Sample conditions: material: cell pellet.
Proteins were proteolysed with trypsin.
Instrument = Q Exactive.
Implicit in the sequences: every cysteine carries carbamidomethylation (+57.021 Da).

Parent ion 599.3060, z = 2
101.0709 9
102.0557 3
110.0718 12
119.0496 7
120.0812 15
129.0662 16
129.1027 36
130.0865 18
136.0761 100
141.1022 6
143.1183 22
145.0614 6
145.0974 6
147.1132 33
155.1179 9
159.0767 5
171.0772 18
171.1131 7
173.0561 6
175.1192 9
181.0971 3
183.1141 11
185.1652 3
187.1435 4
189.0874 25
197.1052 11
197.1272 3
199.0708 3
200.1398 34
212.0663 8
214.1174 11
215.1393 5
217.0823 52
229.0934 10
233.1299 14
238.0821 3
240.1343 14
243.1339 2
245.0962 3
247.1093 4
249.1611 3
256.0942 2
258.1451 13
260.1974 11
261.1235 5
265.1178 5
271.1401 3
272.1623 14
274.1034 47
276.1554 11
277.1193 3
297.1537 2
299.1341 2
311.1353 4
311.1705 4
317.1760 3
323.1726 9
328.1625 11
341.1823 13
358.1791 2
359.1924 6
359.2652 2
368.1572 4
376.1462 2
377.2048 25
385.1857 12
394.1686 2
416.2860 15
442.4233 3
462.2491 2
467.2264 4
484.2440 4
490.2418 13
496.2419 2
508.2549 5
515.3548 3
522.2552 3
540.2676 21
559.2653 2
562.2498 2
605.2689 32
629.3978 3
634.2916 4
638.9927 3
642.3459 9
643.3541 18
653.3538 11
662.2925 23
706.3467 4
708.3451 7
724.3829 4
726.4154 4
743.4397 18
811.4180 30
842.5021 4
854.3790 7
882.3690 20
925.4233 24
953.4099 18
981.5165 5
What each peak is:
  147.1132 y1
  276.1554 y2
  377.2048 y3
  540.2676 y4
  653.3538 y5
  724.3829 y6
  811.4180 y7
  981.5165 y9
  217.0823 b2
  274.1034 b3
  129.1027 y1-H2O
  130.0865 y1-NH3
  258.1451 y2-H2O
  359.1924 y3-H2O
  522.2552 y4-H2O
  199.0708 b2-H2O
  256.0942 b3-H2O
  189.0874 a2
  272.1623 internal ISA
  102.0557 imm(E)
  136.0761 imm(Y)
Potential peptides:
1) TDGISALYTEK, probability 0.99
Modifications: none
Monoisotopic mass: 1196.5925 Da
Matched intensity: 42%
Measured neutral mass: 1196.597 Da
Apparently also in the isolation window: GRFEDGYGAVNNVGVIK [z=3] - y2 260.1974, y3 359.2652, y4 416.2860, b4 490.2418, y5 515.3548, b5 605.2689, y6 629.3978, b6 662.2925, y7 743.4397, b8 882.3690, b9 953.4099